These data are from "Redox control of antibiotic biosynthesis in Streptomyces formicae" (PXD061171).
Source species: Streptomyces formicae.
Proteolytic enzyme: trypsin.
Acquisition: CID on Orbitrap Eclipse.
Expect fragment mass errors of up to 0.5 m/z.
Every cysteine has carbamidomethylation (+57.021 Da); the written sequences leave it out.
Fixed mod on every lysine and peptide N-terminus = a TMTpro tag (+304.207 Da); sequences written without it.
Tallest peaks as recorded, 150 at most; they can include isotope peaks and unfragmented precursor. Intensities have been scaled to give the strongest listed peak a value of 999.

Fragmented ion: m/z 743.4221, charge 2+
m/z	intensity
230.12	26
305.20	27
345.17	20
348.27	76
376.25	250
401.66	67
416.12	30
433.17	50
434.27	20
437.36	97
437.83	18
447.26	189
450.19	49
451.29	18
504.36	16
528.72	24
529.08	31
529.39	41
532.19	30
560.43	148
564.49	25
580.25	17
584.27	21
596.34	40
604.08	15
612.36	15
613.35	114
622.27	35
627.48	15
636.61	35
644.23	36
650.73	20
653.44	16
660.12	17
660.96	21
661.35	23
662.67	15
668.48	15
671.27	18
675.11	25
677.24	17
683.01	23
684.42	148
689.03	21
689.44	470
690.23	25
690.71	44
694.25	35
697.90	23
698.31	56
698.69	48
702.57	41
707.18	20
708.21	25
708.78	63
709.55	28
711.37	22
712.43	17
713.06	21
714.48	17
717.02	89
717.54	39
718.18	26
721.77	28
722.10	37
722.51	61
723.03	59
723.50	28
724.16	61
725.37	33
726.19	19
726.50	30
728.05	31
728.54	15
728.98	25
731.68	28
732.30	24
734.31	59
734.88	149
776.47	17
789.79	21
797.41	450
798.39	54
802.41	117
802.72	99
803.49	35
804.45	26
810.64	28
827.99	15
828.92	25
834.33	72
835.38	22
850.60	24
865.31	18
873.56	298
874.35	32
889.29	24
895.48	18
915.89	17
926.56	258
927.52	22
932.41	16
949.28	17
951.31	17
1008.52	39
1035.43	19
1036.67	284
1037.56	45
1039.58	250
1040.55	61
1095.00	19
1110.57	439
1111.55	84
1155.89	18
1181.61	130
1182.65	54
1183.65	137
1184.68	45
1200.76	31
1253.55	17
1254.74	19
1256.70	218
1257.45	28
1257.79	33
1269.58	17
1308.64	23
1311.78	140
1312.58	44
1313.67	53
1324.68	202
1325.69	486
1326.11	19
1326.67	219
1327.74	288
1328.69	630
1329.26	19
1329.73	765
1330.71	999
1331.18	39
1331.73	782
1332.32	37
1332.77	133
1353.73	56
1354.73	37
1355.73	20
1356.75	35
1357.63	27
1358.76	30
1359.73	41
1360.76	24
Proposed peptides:
  AALELAYFQR | 0.99
Modifications: only the fixed ones | Elemental formula: C63[13C]7H109N15[15N]2O18 | Calculated mass: 1484.8312 Da | Mass error: -1.0 ppm | Explained intensity: 34% | Bonds covered: 9 of 9 | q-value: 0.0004 | Neutral mass: 1484.830 Da | Order not shown by the fragments: none
What each peak is: 689.44 b4; 797.41 y6; 1110.57 y9; 873.56 b6; 1036.67 b7; 926.56 y7; 376.25 b1; 1039.58 y8; 447.26 b2; 684.42 y5; 560.43 b3; 1311.78 b9; 1183.65 b8; 802.41 b5; 613.35 y4; 1111.55 y9 iso1; 348.27 a1; 1040.55 y8 iso1; 798.39 y6 iso1; 450.19 y3; 1037.56 b7 iso1; 1184.68 b8 iso1; 1312.58 b9 iso1; 596.34 y4-NH3; 661.35 a4; 927.52 y7 iso1; 451.29 y3 iso1